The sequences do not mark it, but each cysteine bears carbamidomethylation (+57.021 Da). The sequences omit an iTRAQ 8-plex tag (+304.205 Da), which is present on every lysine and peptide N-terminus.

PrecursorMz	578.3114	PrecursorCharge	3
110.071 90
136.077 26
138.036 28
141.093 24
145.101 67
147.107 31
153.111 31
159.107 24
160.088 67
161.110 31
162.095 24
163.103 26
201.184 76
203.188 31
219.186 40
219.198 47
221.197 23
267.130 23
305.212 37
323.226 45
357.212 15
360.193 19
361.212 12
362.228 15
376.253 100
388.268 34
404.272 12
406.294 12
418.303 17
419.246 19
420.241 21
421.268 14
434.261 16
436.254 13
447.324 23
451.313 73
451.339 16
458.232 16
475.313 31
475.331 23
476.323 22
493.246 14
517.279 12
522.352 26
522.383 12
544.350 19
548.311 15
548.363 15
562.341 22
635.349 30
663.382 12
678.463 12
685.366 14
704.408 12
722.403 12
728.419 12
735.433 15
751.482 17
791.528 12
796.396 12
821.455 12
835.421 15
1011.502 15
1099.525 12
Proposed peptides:
  AVCCTSDLAK: 99%
Mods: only the fixed ones
Error: +0.8 ppm
Bonds covered: 6 of 9
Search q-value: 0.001
Observed mass: 1731.912 Da
Order not fixed by the main ion series: C4-T5, S6-L8
Peak labels: cleaved tag (305.21), b1 (376.25), y5^2 (419.25), a2 (447.32), y1 (451.31), b2 (475.31), y2 (522.35), b3 (635.35)

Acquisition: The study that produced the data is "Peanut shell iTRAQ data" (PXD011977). The biological source of the sample is Arachis hypogaea. Sample details: run type: fraction series; material: shell; extract: high-pH reversed-phase peptide fraction; itraq channels: mixed treatment conditions. The digesting enzyme was trypsin. Analysis was carried out on TripleTOF 5600.